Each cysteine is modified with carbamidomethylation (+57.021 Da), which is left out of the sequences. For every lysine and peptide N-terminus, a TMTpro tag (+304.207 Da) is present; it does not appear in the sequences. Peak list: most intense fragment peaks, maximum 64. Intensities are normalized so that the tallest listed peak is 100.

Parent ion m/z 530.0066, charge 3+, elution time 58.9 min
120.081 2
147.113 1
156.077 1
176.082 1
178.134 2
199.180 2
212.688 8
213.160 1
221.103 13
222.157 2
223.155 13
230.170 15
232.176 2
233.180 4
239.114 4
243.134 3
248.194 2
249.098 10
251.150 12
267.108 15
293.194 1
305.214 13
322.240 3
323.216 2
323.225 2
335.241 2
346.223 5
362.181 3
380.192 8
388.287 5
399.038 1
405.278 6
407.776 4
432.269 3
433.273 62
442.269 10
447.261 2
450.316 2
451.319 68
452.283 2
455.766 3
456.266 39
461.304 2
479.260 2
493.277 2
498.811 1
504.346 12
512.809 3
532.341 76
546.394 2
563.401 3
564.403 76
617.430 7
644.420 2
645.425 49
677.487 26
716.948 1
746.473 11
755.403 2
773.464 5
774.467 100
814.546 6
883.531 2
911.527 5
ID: QVLEHLLK
Match probability: 0.99
Modified residues: only the fixed ones
Formula: C61[13C]14H128N14[15N]4O18
Theoretical neutral mass: 1587.0005 Da
Mass error: -1.6 ppm
Matched intensity: 85%
Backbone bonds with an ion: 7 of 7
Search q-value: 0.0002
Protein: Vacuolar-sorting protein SNF8 (Snf8, Q5RK19)
Protein positions: 211-218
Protein's organism: Rattus norvegicus
Order not shown by the fragments: none
Peak identities: 774.467 = b4; 532.341 = b2; 564.403 = y2; 451.319 = y1; 433.273 = b1; 645.425 = b3; 456.266 = b5^2+; 677.487 = y3; 267.108 = int. EH; 305.214 = tag ion; 223.155 = int. HL-CO; 251.150 = int. HL; 504.346 = a2; 746.473 = a4; 249.098 = int. EH-H2O; 380.192 = int. LEH; 617.430 = a3; 405.278 = a1; 814.546 = y4; 911.527 = b5; 407.776 = y4^2+; 239.114 = int. EH-CO; 512.809 = b6^2+; 243.134 = int. LE; 362.181 = int. LEH-H2O; 479.260 = int. VLEH; 883.531 = a5; 447.261 = b5-H2O^2+; 493.277 = int. LEHL; 546.394 = y2-H2O; 213.160 = int. VL

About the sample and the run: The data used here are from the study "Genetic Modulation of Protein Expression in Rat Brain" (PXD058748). The sample material stems from Rattus norvegicus. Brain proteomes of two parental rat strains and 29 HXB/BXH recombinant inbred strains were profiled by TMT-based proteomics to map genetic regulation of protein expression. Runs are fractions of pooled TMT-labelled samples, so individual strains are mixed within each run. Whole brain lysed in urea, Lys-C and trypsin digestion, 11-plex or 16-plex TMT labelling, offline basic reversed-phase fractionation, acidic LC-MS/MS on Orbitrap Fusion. The sample: material: whole brain. Proteins were proteolysed with trypsin. Acquired on Orbitrap Fusion with HCD.